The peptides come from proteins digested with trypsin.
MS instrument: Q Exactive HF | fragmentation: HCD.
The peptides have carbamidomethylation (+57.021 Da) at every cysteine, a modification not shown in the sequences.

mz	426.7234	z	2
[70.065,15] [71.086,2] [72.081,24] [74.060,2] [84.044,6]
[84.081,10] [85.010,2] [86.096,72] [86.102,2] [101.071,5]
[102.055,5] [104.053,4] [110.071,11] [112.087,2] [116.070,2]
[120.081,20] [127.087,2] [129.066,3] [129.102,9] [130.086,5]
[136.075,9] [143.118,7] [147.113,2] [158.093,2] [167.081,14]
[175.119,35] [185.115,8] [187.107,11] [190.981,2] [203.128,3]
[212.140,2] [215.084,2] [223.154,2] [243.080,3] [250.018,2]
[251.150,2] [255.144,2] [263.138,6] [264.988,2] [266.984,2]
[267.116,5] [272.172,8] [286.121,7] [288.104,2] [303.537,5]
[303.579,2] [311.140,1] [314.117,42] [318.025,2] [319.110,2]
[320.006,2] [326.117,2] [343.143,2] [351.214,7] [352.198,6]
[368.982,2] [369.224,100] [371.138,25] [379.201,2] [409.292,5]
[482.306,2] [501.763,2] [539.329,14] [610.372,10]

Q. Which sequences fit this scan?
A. [Gln->pyro-Glu]-QMAGLPPR
Confidence: near certain

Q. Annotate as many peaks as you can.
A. 70.065 = immonium P, 84.044 = a1, 86.096 = immonium L/I, 101.071 = immonium Q, 104.053 = immonium M, 112.087 = immonium R-17, 129.066 = internal AG, 158.093 = y1-17, 175.119 = y1, 215.084 = a2, 243.080 = b2, 255.144 = y2-17, 272.172 = y2, 286.121 = a3, 314.117 = b3, 343.143 = a4, 351.214 = y3-18, 352.198 = y3-17, 369.224 = y3, 371.138 = b4, 482.306 = y4, 539.329 = y5, 610.372 = y6

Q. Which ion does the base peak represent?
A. Ion y3 is the peak at m/z 369.224: the last 3 residues (PPR), charge 1+.